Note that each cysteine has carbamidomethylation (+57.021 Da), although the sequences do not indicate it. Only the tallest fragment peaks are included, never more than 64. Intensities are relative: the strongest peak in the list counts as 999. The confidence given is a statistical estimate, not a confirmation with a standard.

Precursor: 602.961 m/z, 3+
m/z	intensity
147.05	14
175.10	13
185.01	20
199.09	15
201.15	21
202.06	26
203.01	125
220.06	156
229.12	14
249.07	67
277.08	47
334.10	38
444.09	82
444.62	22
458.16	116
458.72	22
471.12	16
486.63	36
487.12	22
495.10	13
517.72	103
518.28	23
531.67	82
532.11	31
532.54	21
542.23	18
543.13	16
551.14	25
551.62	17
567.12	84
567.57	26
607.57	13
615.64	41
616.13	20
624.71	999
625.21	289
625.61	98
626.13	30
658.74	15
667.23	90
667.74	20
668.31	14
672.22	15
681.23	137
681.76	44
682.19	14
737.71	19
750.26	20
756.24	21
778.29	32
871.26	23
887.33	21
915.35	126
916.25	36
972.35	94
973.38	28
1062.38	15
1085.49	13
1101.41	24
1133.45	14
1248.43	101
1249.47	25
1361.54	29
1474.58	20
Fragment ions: 624.71 is b10++, 220.06 is y2, 681.23 is b11++, 915.35 is b7, 203.01 is y2-NH3, 458.16 is b7++, 1248.43 is b10, 567.12 is b9++, 531.67 is b8++, 249.07 is a2, 277.08 is b2, 615.64 is b10-H2O++, 916.25 is b7 iso1, 778.29 is b6, 1361.54 is b11, 202.06 is y2-H2O, 1249.47 is b10 iso1, 750.26 is a6, 1474.58 is b12, 1133.45 is b9
Possible sequences:
1. FETDREHFADLLLSN [0.99]
Modified residues: none
Molecular formula: C80H119N21O27
Calculated monoisotopic mass: 1805.8584 Da
Matched intensity: 60%
Backbone bonds with an ion: 9 of 14
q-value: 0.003
Observed mass: 1805.861 Da
Residues the ladder does not order: F1-E2, T3-E6, S14-N15

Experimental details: Cleaved with trypsin. Method used for fragmentation: HCD. Expect fragment mass errors of up to 0.5 m/z.